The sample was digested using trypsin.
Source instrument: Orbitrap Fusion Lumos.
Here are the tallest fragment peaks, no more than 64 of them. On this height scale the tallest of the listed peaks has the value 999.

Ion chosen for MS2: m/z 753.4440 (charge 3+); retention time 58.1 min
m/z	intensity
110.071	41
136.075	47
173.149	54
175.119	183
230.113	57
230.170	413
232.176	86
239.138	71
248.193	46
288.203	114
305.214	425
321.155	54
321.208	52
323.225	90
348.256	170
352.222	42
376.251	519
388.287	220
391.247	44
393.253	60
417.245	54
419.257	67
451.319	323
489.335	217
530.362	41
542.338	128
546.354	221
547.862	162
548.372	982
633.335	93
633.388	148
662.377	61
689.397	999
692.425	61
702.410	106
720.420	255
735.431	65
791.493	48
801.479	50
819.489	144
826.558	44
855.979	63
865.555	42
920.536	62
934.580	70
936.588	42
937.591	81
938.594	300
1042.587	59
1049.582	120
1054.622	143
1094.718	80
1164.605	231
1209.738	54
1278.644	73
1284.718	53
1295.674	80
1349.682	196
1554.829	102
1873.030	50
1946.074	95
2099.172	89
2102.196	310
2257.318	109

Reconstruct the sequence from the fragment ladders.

Neutral mass 2257.310 Da (precursor m/z 753.4440, 3+).

From the C-terminus, the y series, with water plus one proton (19.018) as its origin:
y1 451.319: +432.301 = K(+304.21)
y2 548.372: +97.053 = P
y4 1094.718: +546.346 = perhaps K(+304.21) + N (order unknown)
y5 1209.738: +115.020 = possibly D
Beyond the last y ion, up to the whole peptide (MH+): 1048.58 = an unread stretch

The b-ion series, read from the N-terminus, with a start of 1.007 (one proton):
b1 376.251: +375.244 = A with the terminal +304.21
b2 489.335: +113.084 = L/I
b3 546.354: +57.019 = G
b4 633.388: +87.034 = S
b5 720.420: +87.032 = S
b6 819.489: +99.069 = V
b7 920.536: +101.047 = T
b8 1049.582: +129.046 = E
b9 1164.605: +115.023 = possibly D
b10 1278.644: +114.039 = N
From the final b ion to the whole peptide (MH+ minus water): 961.66 = an unread stretch

The complement of y 548.372 lies 432.31 from b 1278.644: K(+304.21)

The steps fix [TMTpro]-ALGSSVTE{115.023}NK[TMTpro]PK[TMTpro], where a mass stands for residues that they leave open. L = Leu or Ile.

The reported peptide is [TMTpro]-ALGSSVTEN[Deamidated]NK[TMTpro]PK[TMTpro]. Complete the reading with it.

The gap of 115.023 is N[Deamidated], calculated 115.027.
The peptide's calculated mass is 2257.310 Da.

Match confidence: 0.99
Peak assignments: intact tag = 305.21; a1 = 348.26; b1 = 376.25; y1 = 451.32; b2 = 489.34; y2-H2O = 530.36; b3 = 546.35; y4^2 = 547.86; y2 = 548.37; b4 = 633.39; int. N[Deamidated]NK[TMTpro] = 662.38; a5 = 692.43; b5-H2O = 702.41; b5 = 720.42; a6 = 791.49; b6-H2O = 801.48; b6 = 819.49; b11^2 = 855.98; b7 = 920.54; b8 = 1049.58; y4 = 1094.72; b9 = 1164.61; y5 = 1209.74; b10 = 1278.64